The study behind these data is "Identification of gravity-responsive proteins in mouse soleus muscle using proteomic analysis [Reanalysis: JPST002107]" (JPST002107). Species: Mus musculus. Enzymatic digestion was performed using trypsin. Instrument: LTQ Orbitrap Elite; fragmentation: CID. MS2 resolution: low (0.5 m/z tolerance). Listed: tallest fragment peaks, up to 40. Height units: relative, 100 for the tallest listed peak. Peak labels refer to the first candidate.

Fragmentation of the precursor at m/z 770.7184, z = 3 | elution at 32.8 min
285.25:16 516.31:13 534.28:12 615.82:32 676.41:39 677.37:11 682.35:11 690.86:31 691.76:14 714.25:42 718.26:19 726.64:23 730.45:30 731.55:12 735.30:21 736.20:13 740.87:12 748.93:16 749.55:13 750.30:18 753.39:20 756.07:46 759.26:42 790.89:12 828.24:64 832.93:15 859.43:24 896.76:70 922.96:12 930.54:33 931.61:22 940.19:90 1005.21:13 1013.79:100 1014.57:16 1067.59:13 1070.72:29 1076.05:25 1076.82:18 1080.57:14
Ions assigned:
  285.25 b2
  516.31 y4
  534.28 y9(2+)
  615.82 y10(2+)
  676.41 y17(3+)
  690.86 b11(2+)
  714.25 y18(3+)
  726.64 b12(2+)
  730.45 y6
  731.55 y6 13C
  748.93 y12(2+)
  828.24 y14(2+)
  859.43 y7
  896.76 y15(2+)
  930.54 y8
  931.61 y8 13C
  940.19 y16(2+)
  1013.79 y17(2+)
  1067.59 y9
  1070.72 y18(2+)
  1080.57 b9
Peptide call: (cam)-LNFSHGTHEYHAETIKNVR 0.80 or another sequence or form 0.20